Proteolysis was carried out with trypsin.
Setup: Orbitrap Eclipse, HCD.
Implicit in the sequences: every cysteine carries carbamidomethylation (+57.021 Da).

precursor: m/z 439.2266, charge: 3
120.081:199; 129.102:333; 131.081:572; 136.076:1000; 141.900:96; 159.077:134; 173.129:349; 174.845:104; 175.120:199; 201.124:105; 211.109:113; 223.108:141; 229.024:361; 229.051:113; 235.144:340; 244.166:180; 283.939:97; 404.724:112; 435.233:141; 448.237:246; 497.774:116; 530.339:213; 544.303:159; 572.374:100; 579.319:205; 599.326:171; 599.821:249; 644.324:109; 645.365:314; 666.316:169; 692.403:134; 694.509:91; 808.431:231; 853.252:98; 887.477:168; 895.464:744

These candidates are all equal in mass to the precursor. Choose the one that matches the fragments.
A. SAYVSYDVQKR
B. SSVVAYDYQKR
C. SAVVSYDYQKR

Which one? A, SAYVSYDVQKR.

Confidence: confident
Assigned peaks: y1 +R at 175.120, y4 +VQK at 530.339, y5 +D at 645.365, y6 +Y at 808.431, y6 2+ at 404.724, y7 +S at 895.464, y7 2+ at 448.237, y8 2+ +V at 497.774, b2 +SA at 159.077, a2 at 131.081, immonium Y at 136.076